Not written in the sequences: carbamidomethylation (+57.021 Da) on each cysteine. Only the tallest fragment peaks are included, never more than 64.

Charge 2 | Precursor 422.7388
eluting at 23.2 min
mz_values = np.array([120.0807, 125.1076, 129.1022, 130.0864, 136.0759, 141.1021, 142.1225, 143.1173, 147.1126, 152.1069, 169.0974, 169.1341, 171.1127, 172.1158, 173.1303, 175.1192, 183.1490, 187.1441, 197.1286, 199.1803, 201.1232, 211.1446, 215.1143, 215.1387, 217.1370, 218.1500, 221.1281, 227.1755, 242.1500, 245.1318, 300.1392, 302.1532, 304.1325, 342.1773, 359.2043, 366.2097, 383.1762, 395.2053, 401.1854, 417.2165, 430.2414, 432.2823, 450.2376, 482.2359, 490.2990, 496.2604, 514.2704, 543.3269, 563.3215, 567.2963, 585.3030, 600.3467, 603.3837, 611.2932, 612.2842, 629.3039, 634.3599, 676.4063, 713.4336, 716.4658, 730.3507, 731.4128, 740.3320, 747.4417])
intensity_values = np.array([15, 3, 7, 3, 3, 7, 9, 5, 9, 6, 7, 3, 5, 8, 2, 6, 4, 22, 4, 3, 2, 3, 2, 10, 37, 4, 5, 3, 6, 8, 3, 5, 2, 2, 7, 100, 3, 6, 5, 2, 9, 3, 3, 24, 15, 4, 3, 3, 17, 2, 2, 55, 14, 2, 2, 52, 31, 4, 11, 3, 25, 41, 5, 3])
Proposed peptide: MLGLAPSR
Est. probability: 0.99
Competing matches: none in contention
Modifications: none
Molecular formula: C36H65N11O10S
Monoisotopic mass: 843.4637 Da
Explained intensity: 22%
Bond coverage: 6 of 7
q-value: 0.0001
Precursor neutral mass: 843.463 Da
Fragment annotation: y1 175.1192 | y3 359.2043 | y4 430.2414 | y5 543.3269 | y6 600.3467 | y7 713.4336 | b2 245.1318 | b3 302.1532 | y3-17 342.1773 | a2 217.1370 | internal GLA 242.1500
Likely co-fragmented peptide: IPAMTIAK (2+), giving y1 147.1126 | b2 211.1446 | y2 218.1500 | y4 432.2823 | b5 514.2704 | y5 563.3215 | y6 634.3599 | y7 731.4128

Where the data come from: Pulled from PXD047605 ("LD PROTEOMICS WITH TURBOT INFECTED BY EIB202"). The origin of the sample is Scophthalmus maximus. Sample conditions: material: liver lipid droplets; time: 48 hours post-injection; treatment: PBS injection (control). Digestion protease: trypsin. Instrument and fragmentation method: Q Exactive HF, HCD.